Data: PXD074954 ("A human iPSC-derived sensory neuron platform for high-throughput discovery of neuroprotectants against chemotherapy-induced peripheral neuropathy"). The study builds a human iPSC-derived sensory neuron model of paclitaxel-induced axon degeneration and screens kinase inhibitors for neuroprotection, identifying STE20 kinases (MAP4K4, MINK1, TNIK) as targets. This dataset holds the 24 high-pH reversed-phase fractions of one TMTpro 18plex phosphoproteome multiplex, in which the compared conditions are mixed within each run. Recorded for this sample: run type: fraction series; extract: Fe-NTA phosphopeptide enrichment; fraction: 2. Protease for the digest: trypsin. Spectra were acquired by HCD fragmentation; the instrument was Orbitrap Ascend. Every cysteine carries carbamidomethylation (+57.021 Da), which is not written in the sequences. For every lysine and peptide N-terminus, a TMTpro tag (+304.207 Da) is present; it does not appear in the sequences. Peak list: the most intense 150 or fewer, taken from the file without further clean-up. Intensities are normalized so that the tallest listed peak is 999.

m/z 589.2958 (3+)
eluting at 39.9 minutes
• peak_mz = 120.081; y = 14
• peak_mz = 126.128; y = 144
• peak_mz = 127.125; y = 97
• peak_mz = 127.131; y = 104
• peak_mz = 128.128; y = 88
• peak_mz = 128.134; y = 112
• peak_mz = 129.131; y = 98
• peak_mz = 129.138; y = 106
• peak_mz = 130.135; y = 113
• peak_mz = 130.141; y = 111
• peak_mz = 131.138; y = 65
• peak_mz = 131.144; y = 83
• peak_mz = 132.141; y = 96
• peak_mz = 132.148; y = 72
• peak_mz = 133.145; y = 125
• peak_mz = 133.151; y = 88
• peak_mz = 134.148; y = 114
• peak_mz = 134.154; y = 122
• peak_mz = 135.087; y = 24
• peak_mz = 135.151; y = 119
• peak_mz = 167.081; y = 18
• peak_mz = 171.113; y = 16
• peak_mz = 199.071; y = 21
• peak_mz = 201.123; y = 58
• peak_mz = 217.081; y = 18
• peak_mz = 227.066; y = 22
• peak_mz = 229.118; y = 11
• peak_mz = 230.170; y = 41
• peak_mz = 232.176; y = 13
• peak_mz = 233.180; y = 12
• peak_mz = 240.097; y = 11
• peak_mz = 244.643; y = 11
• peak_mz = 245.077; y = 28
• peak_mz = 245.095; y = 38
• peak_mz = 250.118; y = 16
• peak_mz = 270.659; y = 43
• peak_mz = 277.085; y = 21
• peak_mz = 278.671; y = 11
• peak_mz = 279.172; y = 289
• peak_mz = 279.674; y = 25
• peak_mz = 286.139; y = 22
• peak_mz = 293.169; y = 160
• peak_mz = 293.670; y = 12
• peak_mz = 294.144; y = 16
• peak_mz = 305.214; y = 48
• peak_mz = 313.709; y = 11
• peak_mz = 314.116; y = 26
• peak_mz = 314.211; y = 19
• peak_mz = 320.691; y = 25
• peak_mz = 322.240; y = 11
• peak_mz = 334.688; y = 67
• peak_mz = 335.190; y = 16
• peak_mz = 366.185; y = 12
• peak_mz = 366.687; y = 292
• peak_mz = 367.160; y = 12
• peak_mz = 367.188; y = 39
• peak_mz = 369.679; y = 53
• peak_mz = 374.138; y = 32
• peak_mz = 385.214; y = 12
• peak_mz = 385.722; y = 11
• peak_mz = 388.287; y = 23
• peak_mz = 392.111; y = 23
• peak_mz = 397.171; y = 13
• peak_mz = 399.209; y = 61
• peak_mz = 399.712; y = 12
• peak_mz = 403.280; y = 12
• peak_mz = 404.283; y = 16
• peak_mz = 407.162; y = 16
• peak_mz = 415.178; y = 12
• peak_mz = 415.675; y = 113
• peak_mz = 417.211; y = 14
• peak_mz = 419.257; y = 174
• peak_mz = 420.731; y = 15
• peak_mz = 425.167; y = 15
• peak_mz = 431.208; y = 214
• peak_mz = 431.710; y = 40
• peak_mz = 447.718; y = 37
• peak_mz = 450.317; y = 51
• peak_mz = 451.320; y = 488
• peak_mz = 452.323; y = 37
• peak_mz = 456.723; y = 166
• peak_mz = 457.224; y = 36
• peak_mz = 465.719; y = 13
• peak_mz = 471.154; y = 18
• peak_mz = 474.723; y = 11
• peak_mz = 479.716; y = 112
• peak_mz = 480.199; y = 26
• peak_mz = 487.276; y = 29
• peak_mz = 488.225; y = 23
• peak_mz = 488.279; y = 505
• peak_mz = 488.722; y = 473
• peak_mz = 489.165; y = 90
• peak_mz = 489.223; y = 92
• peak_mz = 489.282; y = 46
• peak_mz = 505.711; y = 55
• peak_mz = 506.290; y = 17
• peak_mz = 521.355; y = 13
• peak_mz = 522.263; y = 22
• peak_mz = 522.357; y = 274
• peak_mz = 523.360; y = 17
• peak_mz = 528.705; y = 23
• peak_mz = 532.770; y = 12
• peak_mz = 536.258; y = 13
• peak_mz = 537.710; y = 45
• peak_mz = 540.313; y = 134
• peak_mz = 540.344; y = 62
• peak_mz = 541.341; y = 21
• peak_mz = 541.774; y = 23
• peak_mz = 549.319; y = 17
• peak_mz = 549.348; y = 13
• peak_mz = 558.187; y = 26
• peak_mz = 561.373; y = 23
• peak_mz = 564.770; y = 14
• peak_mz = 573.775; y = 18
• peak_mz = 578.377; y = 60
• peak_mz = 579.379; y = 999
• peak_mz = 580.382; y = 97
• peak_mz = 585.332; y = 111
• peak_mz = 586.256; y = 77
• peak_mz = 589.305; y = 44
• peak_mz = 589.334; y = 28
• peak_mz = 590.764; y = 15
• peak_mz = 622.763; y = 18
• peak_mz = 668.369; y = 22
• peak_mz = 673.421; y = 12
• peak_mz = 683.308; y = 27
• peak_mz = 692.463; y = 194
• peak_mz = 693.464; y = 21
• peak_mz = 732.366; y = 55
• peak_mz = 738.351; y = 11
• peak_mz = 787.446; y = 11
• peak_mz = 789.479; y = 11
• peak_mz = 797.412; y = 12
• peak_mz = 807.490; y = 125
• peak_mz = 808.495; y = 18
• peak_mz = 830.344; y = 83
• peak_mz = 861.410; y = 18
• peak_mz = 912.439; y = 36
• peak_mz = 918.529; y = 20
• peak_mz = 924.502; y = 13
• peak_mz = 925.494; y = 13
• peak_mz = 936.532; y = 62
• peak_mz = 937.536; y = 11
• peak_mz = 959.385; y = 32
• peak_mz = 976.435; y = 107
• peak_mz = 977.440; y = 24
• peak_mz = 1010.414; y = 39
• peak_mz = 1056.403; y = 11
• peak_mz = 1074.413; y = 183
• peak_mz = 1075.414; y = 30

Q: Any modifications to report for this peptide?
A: Yes, it carries phosphorylation on S2 and oxidation on M4.

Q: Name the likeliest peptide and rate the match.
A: NS(ph)PM(ox)EDLGAK
Certainty: near certain

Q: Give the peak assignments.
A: y1+ = 451.320; y2+ = 522.357; y3+ = 579.379; y4+ = 692.463; y5+ = 807.490; y6+ = 936.532; b1+ = 419.257; b2+ = 586.256; b3+ = 683.308; b4+ = 830.344; b5+ = 959.385; b6+ = 1074.413; y5-H2O+ = 789.479; y6-H2O+ = 918.529; b2-H3PO4+ = 488.279; b3-H3PO4+ = 585.332; b4-H3PO4+ = 732.366; b5-H3PO4+ = 861.410; b6-H3PO4+ = 976.435; b6-CH4SO+ = 1010.414; b6-H2O+ = 1056.403; internal-LG = 171.113; internal-DL-CO = 201.123; internal-ED-CO = 217.081; internal-ED-H2O = 227.066; internal-DL = 229.118; internal-ED = 245.077; internal-PM(ox) = 245.095; internal-M(ox)E = 277.085; internal-DLG = 286.139; internal-PM(ox)E = 374.138; internal-M(ox)ED = 392.111; internal-PM(ox)ED = 489.165; cleaved tag = 305.214; reporter = 126.128; reporter = 127.125; reporter = 127.131; reporter = 128.128; reporter = 128.134; reporter = 129.131; reporter = 129.138; reporter = 130.135; reporter = 130.141; reporter = 131.138; reporter = 131.144; reporter = 132.141; reporter = 132.148; reporter = 133.145; reporter = 133.151; reporter = 134.148; reporter = 134.154; reporter = 135.151; y1+ 13C = 452.323; y2+ 13C = 523.360; y3+ 13C = 580.382; y4+ 13C = 693.464; y5+ 13C = 808.495; y6+ 13C = 937.536; b6-H3PO4+ 13C = 977.440; b6+ 13C = 1075.414

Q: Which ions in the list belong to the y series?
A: y1, y2, y3, y4, y5 and y6.

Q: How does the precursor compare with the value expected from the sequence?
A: The calculated m/z equals 589.2944; accordingly, the error equals +2.3 ppm.

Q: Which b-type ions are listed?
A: b1, b2, b3, b4, b5 and b6.

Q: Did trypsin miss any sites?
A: None.